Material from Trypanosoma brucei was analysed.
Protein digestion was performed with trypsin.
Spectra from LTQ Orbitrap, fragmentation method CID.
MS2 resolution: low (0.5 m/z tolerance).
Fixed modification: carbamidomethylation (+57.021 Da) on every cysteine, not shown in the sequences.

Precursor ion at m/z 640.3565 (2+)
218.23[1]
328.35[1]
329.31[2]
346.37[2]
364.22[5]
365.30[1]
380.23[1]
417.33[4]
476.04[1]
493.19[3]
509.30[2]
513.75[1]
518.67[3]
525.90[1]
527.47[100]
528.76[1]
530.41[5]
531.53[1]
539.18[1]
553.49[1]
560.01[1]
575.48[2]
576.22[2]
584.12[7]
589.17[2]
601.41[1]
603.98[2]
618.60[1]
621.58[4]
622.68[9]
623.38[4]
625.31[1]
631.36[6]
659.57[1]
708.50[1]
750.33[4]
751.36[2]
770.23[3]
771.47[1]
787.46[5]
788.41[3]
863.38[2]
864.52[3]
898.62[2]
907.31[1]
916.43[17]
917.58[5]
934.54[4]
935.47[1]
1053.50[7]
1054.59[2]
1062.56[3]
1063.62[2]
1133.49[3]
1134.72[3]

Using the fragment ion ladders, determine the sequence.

Precursor m/z 640.3565, charge 2+, neutral mass 1278.698 Da.

Take water plus a proton (19.018) as the start and read the y series from the C-terminus:
y? 417.33: +398.31 = an unread stretch
y? 530.41: +113.08 = L/I
y? 787.46: +257.05 = possibly A + W, or C(+57.02) + P, or E + K/Q, or R + T (order not shown)
y? 916.43: +128.97 = E
y? 1053.50: +137.07 = H
Last y ion to whole peptide (MH+): 226.21 = possibly E + P, or L/I + L/I (order not shown)

b series, read from the N-terminus, starting from a proton (1.007):
b? 364.22: +363.21 = an unread stretch
b? 493.19: +128.97 = E
b? 750.33: +257.14 = possibly A + W, or C(+57.02) + P, or E + K/Q, or R + T (order not shown)
b? 934.54: +184.21 = possibly A + L/I, or P + S (order not shown)
b? 1062.56: +128.02 = K/Q
b? 1133.49: +70.93 = A
Whole peptide (MH+, less water) minus the last b ion: 128.21 = K/Q

Joining the ladders at b 934.54 and y 417.33: 71.16 = A

What the steps support is [226.21 Da]HE[257.14 Da]LA(K/Q)A(K/Q); they leave the rest open. I and L are not distinguished.

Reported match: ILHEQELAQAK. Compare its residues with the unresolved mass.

226.21: IL, 226.168 by calculation
257.14: QE, 257.101 by calculation
Calculated mass 1278.693 Da; observed 1278.698 Da.

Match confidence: 99%
Assignments: 527.47 y9++; 916.43 y8; 1053.50 y9; 631.36 precursor-H2O++; 787.46 y7; 530.41 y5; 364.22 b3; 750.33 b6; 417.33 y4; 934.54 b8; 1062.56 b9; 788.41 y7 M+1; 1133.49 b10; 493.19 b4; 1054.59 y9 M+1; 751.36 b6 M+1; 1063.62 b9 M+1; 365.30 b3 M+1; 531.53 y5 M+1; 935.47 b8 M+1